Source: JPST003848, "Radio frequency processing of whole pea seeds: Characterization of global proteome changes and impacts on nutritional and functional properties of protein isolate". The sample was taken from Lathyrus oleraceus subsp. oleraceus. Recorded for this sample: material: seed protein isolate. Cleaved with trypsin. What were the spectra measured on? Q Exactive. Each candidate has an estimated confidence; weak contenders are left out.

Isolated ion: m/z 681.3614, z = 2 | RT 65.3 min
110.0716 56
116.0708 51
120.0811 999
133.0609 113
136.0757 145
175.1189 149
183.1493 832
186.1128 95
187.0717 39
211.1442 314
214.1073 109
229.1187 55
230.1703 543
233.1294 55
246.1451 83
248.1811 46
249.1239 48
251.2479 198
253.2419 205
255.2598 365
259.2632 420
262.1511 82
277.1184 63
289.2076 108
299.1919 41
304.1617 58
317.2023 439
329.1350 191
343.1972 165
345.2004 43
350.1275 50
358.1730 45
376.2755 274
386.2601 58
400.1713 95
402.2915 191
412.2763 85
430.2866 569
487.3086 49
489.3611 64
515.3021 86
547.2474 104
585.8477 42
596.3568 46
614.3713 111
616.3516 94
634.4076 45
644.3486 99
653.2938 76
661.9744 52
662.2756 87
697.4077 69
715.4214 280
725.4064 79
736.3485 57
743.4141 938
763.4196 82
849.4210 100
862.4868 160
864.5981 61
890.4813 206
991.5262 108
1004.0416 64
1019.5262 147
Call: [+229.1629]-SLPSEFEPIN
Est. probability: 0.99
Mods: a TMT 6/10/11-plex tag on the N-terminus | Elemental formula: C59[13C]4H97N12[15N]O20 | Calculated mass: 1360.7077 Da | Matched intensity: 62% | Bond coverage: 8 of 9 | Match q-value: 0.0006 | Measured neutral mass: 1360.708 Da | Specificity: one end was not made by the enzyme | Residues the ladder does not order: P3-S4
What each peak is:
110.0716 56 none
116.0708 51 none
120.0811 999 Imm-F
133.0609 113 y1
136.0757 145 none
175.1189 149 none
183.1493 832 int(LP-CO)
186.1128 95 none
187.0717 39 none
211.1442 314 int(LP)
214.1073 109 none
229.1187 55 y2-NH3
230.1703 543 cleaved tag
233.1294 55 none
246.1451 83 y2
248.1811 46 none
249.1239 48 int(EF-CO)
251.2479 198 none
253.2419 205 none
255.2598 365 none
259.2632 420 none
262.1511 82 none
277.1184 63 int(EF)
289.2076 108 a1
299.1919 41 none
304.1617 58 none
317.2023 439 b1
329.1350 191 none
343.1972 165 y3
345.2004 43 none
350.1275 50 none
358.1730 45 none
376.2755 274 none
386.2601 58 none
400.1713 95 none
402.2915 191 a2
412.2763 85 b2-H2O
430.2866 569 b2
487.3086 49 none
489.3611 64 none
515.3021 86 none
547.2474 104 none
585.8477 42 none
596.3568 46 b4-H2O
614.3713 111 b4
616.3516 94 none
634.4076 45 none
644.3486 99 none
653.2938 76 none
661.9744 52 none
662.2756 87 none
697.4077 69 none
715.4214 280 a5
725.4064 79 b5-H2O
736.3485 57 none
743.4141 938 b5
763.4196 82 none
849.4210 100 none
862.4868 160 a6
864.5981 61 none
890.4813 206 b6
991.5262 108 a7
1004.0416 64 none
1019.5262 147 b7